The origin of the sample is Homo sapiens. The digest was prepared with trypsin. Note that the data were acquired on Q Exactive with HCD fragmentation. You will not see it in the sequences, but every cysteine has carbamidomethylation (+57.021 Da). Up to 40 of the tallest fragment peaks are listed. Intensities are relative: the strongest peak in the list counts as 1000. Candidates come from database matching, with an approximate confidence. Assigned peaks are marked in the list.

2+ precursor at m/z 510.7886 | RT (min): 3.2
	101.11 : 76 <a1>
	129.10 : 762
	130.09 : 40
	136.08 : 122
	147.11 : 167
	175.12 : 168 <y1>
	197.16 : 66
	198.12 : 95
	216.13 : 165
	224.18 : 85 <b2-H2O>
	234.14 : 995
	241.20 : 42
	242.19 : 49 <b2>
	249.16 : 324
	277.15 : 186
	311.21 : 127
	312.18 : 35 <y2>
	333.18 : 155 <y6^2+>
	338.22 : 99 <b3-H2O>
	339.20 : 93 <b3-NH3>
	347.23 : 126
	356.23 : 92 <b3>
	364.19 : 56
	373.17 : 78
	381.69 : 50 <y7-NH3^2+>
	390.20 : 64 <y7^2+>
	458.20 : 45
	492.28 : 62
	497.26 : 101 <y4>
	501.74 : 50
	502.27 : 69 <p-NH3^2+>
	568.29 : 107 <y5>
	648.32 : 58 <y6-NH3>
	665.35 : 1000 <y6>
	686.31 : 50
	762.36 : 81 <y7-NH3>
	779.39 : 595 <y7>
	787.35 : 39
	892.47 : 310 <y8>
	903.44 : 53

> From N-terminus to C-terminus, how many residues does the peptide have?
9 residues long.

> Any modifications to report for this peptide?
The answer is no.

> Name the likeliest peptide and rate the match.
KLNPAANHR - almost certain, 99%

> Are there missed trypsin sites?
The missed-cleavage count is 1, with no cut after K1.

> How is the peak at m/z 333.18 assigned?
m/z 333.18 corresponds to y6^2+, i.e. the last 6 residues (PAANHR), charge 2+.